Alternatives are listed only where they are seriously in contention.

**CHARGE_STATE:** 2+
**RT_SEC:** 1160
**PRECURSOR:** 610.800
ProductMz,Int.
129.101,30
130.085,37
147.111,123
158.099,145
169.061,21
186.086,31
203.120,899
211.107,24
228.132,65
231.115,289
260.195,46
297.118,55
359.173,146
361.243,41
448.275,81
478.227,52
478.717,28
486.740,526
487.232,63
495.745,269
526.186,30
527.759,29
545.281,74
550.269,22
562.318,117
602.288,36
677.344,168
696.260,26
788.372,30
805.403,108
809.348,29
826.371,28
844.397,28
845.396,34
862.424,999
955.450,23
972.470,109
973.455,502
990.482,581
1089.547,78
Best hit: MVQGQDNSTIK - 99%
PTMs: none | Elemental formula: C49H85N15O19S | Theoretical neutral mass: 1219.5867 Da | Share of listed intensity explained: 91% | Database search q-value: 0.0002 | Precursor neutral mass: 1219.585 Da | Order taken from the database: none
Ions assigned: 129.101 [y(1)-H2O], 130.085 [y(1)-NH3], 147.111 [y(1)], 186.086 [int(QG)], 203.120 [a(2)], 228.132 [int(VQ)], 231.115 [b(2)], 260.195 [y(2)], 359.173 [b(3)], 361.243 [y(3)], 448.275 [y(4)], 486.740 [y(9)-H2O(2+)], 487.232 [y(9)-NH3(2+)], 495.745 [y(9)(2+)], 545.281 [y(10)(2+)], 562.318 [y(5)], 602.288 [p-NH3(2+)], 677.344 [y(6)], 788.372 [y(7)-NH3], 805.403 [y(7)], 845.396 [y(8)-NH3], 862.424 [y(8)], 972.470 [y(9)-H2O], 973.455 [y(9)-NH3], 990.482 [y(9)], 1089.547 [y(10)]

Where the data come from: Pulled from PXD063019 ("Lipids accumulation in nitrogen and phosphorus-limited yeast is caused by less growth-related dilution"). The study's record names Yarrowia lipolytica and Rhodotorula toruloides. Recorded for this sample: strain: IFO0880; material: cells; method: label-free data-dependent acquisition, Orbitrap Fusion Lumos. Protein digestion was performed with trypsin. Ions fragmented via HCD.